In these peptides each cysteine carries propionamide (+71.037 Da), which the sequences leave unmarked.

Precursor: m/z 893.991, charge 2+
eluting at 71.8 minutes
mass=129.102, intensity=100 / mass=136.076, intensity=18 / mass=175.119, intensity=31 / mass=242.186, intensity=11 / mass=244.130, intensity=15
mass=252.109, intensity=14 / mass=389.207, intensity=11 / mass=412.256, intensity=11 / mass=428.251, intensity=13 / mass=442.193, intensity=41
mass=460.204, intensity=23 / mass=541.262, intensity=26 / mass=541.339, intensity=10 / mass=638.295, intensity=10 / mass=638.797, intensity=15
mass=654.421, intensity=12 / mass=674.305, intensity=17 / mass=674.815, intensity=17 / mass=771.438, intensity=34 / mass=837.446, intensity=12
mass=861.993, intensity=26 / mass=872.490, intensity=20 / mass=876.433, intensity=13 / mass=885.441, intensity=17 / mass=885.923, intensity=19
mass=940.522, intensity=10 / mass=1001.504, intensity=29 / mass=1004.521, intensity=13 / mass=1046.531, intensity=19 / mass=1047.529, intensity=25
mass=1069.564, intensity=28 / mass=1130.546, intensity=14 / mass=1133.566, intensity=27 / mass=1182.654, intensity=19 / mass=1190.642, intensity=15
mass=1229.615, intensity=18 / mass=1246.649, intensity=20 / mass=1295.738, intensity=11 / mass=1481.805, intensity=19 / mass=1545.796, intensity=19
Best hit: LKGELIEM[Oxidation]NLQIVDR
Reliability: 99%
Other possibilities: none
PTMs: oxidation on M8; Formula: C77H135N21O25S; Calculated monoisotopic mass: 1785.9659 Da; Backbone bonds with an ion: 7 of 14; From protein: Ribosome quality control complex subunit NEMF (NEMF, O60524); Protein positions: 346-360; Residues the ladder does not order: G3-E4, M8-D14
Labelled peaks: 175.119 [y1]; 242.186 [b2]; 428.251 [b4]; 541.339 [b5]; 654.421 [b6]; 837.446 [y14(2+)]; 861.993 [precursor-64(2+)]; 940.522 [y8-64]; 1004.521 [y8]; 1069.564 [y9-64]; 1133.566 [y9]; 1182.654 [y10-64]; 1229.615 [y10-17]; 1246.649 [y10]; 1295.738 [y11-64]; 1481.805 [y13-64]; 1545.796 [y13]

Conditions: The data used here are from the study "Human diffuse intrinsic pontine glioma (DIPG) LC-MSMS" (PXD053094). Sample from Homo sapiens. The sample: material: anti-Flag immunoprecipitate from whole-cell lysate; extract: Flag affinity pull-down, SDS-PAGE gel bands. The proteins were cleaved with trypsin. How were the spectra acquired? On Q Exactive HF, using HCD.